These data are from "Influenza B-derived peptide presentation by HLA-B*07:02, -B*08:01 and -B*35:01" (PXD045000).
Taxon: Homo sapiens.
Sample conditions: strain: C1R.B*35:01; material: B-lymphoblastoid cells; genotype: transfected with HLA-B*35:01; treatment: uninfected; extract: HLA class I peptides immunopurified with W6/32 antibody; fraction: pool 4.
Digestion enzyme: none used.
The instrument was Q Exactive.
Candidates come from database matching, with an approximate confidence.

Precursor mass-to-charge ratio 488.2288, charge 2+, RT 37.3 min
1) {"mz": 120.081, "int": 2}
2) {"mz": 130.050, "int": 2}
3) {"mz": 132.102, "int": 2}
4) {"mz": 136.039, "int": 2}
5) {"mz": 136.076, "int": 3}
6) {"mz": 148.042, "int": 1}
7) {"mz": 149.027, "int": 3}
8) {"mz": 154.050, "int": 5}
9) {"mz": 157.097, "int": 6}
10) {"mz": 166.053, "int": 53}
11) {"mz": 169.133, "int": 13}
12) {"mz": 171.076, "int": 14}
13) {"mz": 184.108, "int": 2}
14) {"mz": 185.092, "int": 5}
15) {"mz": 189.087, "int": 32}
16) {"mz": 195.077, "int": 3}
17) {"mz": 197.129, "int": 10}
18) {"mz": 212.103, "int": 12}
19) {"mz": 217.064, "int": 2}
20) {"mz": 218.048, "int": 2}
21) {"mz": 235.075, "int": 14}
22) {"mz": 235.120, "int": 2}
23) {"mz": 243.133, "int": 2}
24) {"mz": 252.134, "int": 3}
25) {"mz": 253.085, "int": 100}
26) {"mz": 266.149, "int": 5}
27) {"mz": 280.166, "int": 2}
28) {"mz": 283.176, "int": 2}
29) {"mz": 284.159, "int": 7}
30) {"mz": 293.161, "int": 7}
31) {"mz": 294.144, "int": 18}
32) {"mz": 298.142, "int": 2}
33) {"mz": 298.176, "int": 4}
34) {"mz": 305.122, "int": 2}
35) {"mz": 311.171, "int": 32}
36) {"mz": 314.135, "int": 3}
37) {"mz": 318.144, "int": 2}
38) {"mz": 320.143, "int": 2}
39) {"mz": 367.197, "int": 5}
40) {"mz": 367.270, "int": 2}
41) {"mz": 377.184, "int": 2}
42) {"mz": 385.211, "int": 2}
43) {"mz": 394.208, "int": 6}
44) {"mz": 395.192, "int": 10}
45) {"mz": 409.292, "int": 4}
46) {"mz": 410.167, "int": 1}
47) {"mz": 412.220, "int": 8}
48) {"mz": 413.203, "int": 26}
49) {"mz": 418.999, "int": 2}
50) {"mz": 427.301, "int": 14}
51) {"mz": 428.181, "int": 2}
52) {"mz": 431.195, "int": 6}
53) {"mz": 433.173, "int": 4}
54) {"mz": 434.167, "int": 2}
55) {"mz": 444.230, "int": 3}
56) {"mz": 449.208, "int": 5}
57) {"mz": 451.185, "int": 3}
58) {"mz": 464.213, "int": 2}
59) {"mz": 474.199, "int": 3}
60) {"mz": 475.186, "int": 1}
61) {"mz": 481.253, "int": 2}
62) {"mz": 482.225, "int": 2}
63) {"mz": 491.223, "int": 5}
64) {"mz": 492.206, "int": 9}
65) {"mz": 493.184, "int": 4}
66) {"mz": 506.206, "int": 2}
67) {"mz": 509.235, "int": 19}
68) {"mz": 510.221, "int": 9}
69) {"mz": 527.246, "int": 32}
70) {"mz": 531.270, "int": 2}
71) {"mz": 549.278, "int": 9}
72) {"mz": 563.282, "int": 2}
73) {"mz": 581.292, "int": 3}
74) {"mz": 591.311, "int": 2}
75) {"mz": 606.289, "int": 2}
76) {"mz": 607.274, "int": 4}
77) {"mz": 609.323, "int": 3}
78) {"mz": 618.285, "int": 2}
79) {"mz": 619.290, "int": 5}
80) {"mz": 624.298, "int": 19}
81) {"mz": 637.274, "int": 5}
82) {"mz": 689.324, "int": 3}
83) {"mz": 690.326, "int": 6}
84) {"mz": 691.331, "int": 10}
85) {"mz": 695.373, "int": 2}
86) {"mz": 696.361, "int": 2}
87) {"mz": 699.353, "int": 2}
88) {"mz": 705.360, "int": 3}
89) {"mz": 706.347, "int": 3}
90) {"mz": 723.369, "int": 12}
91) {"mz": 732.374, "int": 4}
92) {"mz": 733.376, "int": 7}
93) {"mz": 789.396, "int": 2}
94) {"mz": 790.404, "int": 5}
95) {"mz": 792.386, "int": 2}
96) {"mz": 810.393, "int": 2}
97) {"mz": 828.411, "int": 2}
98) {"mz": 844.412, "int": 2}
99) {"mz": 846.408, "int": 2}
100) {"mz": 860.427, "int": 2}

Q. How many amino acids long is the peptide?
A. Residue count: 9.

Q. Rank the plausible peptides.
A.
  NPVTDPVSM[+15.9949]: 0.99

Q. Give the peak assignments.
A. 166.05: y(1), 253.09: y(2), 449.21: y(4), 212.10: b(2), 311.17: b(3), 412.22: b(4), 527.25: b(5), 624.30: b(6), 723.37: b(7), 810.39: b(8), 148.04: y(1)-18, 189.09: y(2)-64, 235.08: y(2)-18, 385.21: y(4)-64, 431.20: y(4)-18, 195.08: b(2)-17, 293.16: b(3)-18, 294.14: b(3)-17, 394.21: b(4)-18, 395.19: b(4)-17, 509.24: b(5)-18, 510.22: b(5)-17, 606.29: b(6)-18, 607.27: b(6)-17, 705.36: b(7)-18, 706.35: b(7)-17, 792.39: b(8)-18, 184.11: a(2), 283.18: a(3), 695.37: a(7), 169.13: int. PV-28, 197.13: int. PV, 280.17: int. PVT-18, 298.18: int. PVT, 314.14: int. TDP, 413.20: int. PVTD, 609.32: int. PVTDPV
Looks chimeric with: SPVALADHY (2+, m/z 486.74): 185.09: b(2), 284.16: b(3), 434.17: y(3), 618.29: y(5), 689.32: y(6)